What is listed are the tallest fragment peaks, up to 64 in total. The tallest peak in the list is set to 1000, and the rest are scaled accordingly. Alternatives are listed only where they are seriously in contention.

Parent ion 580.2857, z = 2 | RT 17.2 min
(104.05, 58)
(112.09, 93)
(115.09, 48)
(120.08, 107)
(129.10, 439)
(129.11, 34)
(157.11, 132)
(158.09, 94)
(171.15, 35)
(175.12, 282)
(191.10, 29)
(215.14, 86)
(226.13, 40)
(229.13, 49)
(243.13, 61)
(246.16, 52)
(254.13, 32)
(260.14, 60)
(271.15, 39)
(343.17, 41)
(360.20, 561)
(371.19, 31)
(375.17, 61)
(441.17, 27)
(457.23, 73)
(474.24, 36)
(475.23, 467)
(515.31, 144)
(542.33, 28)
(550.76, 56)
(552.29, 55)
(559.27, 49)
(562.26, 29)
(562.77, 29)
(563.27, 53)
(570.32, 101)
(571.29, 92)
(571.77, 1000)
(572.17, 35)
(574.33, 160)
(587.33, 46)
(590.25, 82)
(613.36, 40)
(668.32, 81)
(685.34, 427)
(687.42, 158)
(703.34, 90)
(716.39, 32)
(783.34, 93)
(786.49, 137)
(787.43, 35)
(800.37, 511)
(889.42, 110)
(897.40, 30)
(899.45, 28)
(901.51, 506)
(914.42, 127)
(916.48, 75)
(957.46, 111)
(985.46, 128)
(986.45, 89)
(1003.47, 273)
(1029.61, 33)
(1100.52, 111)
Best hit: RNWLDDNAR (0.99)
Mods: none
Molecular formula: C48H74N18O16
Calculated mass: 1158.5530 Da
Precursor error: +3.3 ppm
Bonds covered: 8 of 8
Protein: Protein translocase subunit SecA (secA, A0A1M6BYY3)
Residues: 6-14
Stretches of unproven order: none
Identified fragments: {"175.12": "y1", "246.16": "y2", "360.20": "y3", "475.23": "y4", "590.25": "y5", "703.34": "y6", "889.42": "y7", "1003.47": "y8", "271.15": "b2", "457.23": "b3", "570.32": "b4", "685.34": "b5", "343.17": "b5++", "800.37": "b6", "914.42": "b7", "985.46": "b8", "157.11": "y1-H2O", "158.09": "y1-NH3", "229.13": "y2-NH3", "254.13": "b2-NH3", "668.32": "b5-NH3", "783.34": "b6-NH3", "897.40": "b7-NH3", "129.11": "a1", "542.33": "a4", "957.46": "a8", "571.77": "p-NH3++", "112.09": "Imm-R-NH3"}

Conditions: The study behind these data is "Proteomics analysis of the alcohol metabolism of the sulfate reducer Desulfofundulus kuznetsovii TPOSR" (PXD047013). Taxonomy: Desulfofundulus sp. TPOSR. The study asks which enzymes a newly isolated thermophilic sulfate reducer uses to oxidise methanol, since its methyl transferase operon is incomplete. Cells were grown with sulfate and methanol, ethanol or lactate as electron donor, in medium with or without cobalt and vitamin B12, and whole-cell proteomes were compared by label-free quantification. Sample conditions: strain: TPOSR (DSM 110707); genome: GCF_011393055.1; material: cells; time: mid-exponential phase. Digestion was done with trypsin. Peptides were fragmented with HCD and the spectra were recorded on Orbitrap Exploris 480.